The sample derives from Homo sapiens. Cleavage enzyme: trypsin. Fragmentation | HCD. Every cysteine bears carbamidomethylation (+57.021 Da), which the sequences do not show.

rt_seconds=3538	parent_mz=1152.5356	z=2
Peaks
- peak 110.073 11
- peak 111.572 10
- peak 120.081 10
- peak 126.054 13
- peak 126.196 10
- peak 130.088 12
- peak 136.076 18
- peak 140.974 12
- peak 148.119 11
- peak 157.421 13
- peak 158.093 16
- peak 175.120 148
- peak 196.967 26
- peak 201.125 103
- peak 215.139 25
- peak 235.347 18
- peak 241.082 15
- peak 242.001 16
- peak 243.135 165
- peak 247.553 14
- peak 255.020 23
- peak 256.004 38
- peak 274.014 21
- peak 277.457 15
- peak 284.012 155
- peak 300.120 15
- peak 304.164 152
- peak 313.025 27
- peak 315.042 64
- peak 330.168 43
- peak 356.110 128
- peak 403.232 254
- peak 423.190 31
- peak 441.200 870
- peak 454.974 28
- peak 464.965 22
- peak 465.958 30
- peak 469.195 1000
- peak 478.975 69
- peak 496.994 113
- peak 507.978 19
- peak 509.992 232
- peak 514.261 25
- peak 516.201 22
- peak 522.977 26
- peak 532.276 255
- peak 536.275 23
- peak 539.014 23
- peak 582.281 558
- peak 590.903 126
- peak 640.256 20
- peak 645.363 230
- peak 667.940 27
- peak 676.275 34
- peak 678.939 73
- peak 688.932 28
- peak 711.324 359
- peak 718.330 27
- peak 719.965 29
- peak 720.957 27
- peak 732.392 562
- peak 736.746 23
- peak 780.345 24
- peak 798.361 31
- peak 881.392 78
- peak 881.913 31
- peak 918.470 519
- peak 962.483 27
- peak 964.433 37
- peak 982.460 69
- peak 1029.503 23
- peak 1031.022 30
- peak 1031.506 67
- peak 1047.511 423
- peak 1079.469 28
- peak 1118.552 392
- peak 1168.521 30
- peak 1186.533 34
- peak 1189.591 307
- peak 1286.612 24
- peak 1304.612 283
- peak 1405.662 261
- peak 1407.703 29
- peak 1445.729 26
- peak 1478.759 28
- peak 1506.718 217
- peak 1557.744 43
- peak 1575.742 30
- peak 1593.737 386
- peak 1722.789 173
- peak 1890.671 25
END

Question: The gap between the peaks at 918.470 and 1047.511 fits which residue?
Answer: Subtraction gives 129.041, which matches the residue mass of glutamate (E) (129.043).

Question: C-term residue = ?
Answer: R (arginine).

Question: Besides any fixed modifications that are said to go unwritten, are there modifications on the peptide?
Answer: Yes, report cyclisation to pyroglutamate on the N-terminus.

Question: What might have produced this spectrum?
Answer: [Gln->pyro-Glu]-QEDILESTTDAAEWSLEVER
How sure: 99%

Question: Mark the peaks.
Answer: y1-NH3 (158.093), y1 (175.120), internal SL (201.125), internal LE-CO (215.139), b2 (241.082), internal LE (243.135), y2 (304.164), internal LES (330.168), b3 (356.110), y3 (403.232), a4 (441.200), b4 (469.195), y4-H2O (514.261), y4 (532.276), b5 (582.281), y5 (645.363), b6 (711.324), y6 (732.392), b7-H2O (780.345), b7 (798.361), b8-H2O (881.392), y7 (918.470), y8-H2O (1029.503), y8 (1047.511), y9 (1118.552), b11-H2O (1168.521), b11 (1186.533), y10 (1189.591), y11-H2O (1286.612), y11 (1304.612), y12 (1405.662), y13 (1506.718), y14-H2O (1575.742), y14 (1593.737), y15 (1722.789)

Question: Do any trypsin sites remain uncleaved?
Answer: None present.

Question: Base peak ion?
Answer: m/z 469.195, ion b4, the first 4 residues (QEDI), charge 1+.

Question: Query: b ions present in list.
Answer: b2, b3, b4, b5, b6, b7 and b11.

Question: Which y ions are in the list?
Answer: y1, y2, y3, y4, y5, y6, y7, y8, y9, y10, y11, y12, y13, y14 and y15.